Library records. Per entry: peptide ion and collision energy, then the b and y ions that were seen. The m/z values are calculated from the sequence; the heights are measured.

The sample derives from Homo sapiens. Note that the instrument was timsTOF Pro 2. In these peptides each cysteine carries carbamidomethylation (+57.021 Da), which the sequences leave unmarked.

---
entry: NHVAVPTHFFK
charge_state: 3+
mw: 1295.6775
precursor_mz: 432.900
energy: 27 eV
peak_mz: [252.11,294.18,351.18,422.21,473.76,521.28,523.30,578.31,679.36,719.38,776.41]
h: [80,90,43,82,75,46,47,100,60,90,62]
annotation: ["b2+","y2+","b3+","b4+","y8++","b5+","y9++","y4+","y5+","b7+","y6+"]

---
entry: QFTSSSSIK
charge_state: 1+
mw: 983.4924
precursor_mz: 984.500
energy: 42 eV
peak_mz: [377.18,434.26,551.25,608.32,638.28,709.37,725.31,838.39,856.44]
h: [68,73,72,60,64,100,57,52,43]
annotation: ["b3+","y4+","b5+","y6+","b6+","y7+","b7+","b8+","y8+"]

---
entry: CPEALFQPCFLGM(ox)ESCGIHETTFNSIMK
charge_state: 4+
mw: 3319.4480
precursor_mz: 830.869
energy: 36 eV
peak_mz: [278.15,391.24,592.31,604.29,660.83,739.38,840.43,941.48,1070.52,1190.50]
h: [88,100,55,88,51,42,55,28,41,27]
annotation: ["y2+","y3+","y5+","y10++","y11++","y6+","y7+","y8+","y9+","b20++"]

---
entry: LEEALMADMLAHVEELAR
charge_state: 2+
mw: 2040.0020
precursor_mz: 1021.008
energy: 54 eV
peak_mz: [372.18,443.21,488.28,556.30,617.33,687.34,716.39,758.38,853.45,873.40,924.49,1004.44,1037.57,1168.61,1283.64,1354.68,1485.72]
h: [48,51,47,31,31,49,58,47,100,58,66,34,51,64,42,25,65]
annotation: ["b3+","b4+","y4+","b5+","y5+","b6+","y6+","b7+","y7+","b8+","y8+","b9+","y9+","y10+","y11+","y12+","y13+"]

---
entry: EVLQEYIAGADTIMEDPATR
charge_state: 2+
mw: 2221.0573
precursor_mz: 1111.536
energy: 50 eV
peak_mz: [444.26,470.26,559.28,599.30,688.33,762.37,819.37,875.45,932.45,946.49,1003.51,1033.50,1074.55,1148.53,1219.56,1276.58,1347.62,1403.71,1460.70]
h: [50,35,46,52,40,100,65,64,44,31,32,28,58,40,36,58,60,20,51]
annotation: ["y4+","b4+","y5+","b5+","y6+","b6+","y7+","b7+","y8+","b8+","b9+","y9+","b10+","y10+","y11+","y12+","y13+","b13+","y14+"]

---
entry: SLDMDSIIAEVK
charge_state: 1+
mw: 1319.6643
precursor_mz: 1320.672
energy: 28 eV
peak_mz: [316.15,446.26,759.46,875.42,1005.53]
h: [100,75,71,57,66]
annotation: ["b3+","y4+","y7+","b8+","y9+"]

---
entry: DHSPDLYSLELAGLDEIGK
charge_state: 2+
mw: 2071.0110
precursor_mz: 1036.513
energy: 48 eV
peak_mz: [253.09,340.13,561.29,665.29,674.37,731.39,802.43,828.35,915.51,1028.47,1157.51,1157.64,1244.67,1398.65,1407.74,1626.76]
h: [71,100,31,49,32,53,46,45,73,14,57,25,79,57,18,18]
annotation: ["b2+","b3+","y5+","b6+","y6+","y7+","y8+","b7+","y9+","b9+","b10+","y11+","y12+","b13+","y13+","b15+"]

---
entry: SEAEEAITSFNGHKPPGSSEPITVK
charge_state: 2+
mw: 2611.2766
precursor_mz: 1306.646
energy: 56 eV
peak_mz: [546.20,557.37,917.49,1111.60,1373.60]
h: [34,100,49,40,71]
annotation: ["b5+","y5+","y9+","y11+","b13+"]

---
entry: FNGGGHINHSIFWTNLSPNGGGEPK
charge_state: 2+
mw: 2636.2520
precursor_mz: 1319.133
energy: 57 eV
peak_mz: [683.33,755.37,797.37,934.43,1021.46]
h: [68,67,100,38,67]
annotation: ["b7+","y8+","b8+","b9+","b10+"]

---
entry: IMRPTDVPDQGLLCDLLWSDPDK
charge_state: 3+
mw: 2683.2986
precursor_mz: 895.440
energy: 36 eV
peak_mz: [359.19,474.22,487.25,561.25,605.80,624.78,662.34,681.32,714.36,718.88,747.33,766.38,798.90,813.43,856.41,860.41,910.48,912.95,936.45,1025.51,1088.53,1142.54,1153.57,1163.56,1210.59,1248.56,1269.60,1323.67,1361.64,1436.76]
h: [25,20,28,51,100,43,77,59,59,83,61,30,30,40,31,53,22,30,41,29,28,19,53,24,17,30,51,17,23,11]
annotation: ["y3+","y4+","y8++","y5+","b11++","y10++","b12++","y11++","b6+","b13++","y6+","y13++","b14++","b7+","b15++","y7+","b8+","b16++","y16++","b9+","y9+","y20++","b10+","b20++","b11+","y10+","b22++","b12+","y11+","b13+"]